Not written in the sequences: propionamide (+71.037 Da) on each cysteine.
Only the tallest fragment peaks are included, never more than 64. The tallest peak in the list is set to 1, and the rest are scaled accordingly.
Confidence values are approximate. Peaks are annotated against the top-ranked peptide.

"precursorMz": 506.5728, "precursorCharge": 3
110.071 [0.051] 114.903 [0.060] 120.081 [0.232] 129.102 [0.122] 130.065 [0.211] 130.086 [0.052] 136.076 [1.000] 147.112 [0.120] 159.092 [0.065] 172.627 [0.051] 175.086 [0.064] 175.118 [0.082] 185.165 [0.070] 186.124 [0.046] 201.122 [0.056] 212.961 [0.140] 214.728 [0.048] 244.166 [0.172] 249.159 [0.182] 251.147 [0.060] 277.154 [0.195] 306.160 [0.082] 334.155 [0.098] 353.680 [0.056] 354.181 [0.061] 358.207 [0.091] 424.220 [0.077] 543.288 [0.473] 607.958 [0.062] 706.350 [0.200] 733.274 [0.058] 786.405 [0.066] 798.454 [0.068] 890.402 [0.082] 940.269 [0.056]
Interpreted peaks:
| m/z | ion |
|---|---|
| 147.112 | y1+ |
| 244.166 | y2+ |
| 358.207 | y3+ |
| 543.288 | y5+ |
| 706.350 | y6+ |
| 353.680 | y6++ |
| 277.154 | b2+ |
| 424.220 | b3+ |
| 129.102 | y1-H2O+ |
| 130.086 | y1-NH3+ |
| 890.402 | y8-H2O+ |
| 249.159 | a2+ |
| 306.160 | int(FW-CO) |
| 334.155 | int(FW) |
| 120.081 | imm F |
| 136.076 | imm Y |
| 159.092 | imm W |
Suggested sequence: YLFWSDYGQNPK - 99%
Mods: none
Chemical formula: C73H96N16O20
Calculated mass: 1516.6987 Da
Mass error: -1.4 ppm
Bond coverage: 7 of 11
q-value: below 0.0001
Residues whose order the peaks leave open: Y1-L2, W4-D6, G8-Q9

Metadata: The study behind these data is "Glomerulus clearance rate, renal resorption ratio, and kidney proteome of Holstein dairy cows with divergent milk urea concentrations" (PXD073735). Organism(s): Bos taurus. Sample conditions: strain: German Holstein; material: kidney cortex and medulla; medium: total mixed ration, 15% crude protein. The proteins underwent trypsin digestion. The mass spectrometer was Q Exactive HF.